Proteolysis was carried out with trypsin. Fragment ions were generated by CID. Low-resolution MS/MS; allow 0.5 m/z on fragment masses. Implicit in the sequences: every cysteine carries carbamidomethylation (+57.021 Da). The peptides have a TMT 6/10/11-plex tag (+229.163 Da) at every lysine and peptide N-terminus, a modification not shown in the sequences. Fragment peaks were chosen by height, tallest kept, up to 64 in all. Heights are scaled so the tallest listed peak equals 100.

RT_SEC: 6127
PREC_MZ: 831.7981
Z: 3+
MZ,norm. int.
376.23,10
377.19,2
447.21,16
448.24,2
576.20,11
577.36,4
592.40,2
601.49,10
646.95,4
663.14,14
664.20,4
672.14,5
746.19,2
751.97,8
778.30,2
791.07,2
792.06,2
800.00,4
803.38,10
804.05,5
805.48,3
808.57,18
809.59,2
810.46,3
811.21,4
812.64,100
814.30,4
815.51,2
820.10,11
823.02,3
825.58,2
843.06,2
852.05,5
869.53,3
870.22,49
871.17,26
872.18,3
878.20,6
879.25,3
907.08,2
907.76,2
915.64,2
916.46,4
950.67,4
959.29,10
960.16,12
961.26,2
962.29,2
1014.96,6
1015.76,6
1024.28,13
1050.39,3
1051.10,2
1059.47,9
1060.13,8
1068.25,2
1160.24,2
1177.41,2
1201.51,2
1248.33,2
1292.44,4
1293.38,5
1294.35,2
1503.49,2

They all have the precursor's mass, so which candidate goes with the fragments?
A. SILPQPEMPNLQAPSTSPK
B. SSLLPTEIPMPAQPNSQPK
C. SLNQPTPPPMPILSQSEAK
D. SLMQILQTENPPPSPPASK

Chosen: C (SLNQPTPPPMPILSQSEAK).

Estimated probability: 99%
Labelled peaks: 376.23 (y1), 377.19 (y1 isotope), 447.21 (y2), 448.24 (y2 isotope), 576.20 (y3), 577.36 (y3 isotope), 601.49 (y9++), 663.14 (y4), 664.20 (y4 isotope), 672.14 (b4), 751.97 (b12++), 791.07 (y5), 803.38 (y13-H2O++), 808.57 (b13++), 812.64 (y13++), 870.22 (b6), 871.17 (b6 isotope), 878.20 (y6), 879.25 (y6 isotope), 959.29 (b16++), 1014.96 (b17-H2O++), 1024.28 (b17++), 1050.39 (b18-H2O++), 1059.47 (b18++), 1201.51 (y9), 1292.44 (b10)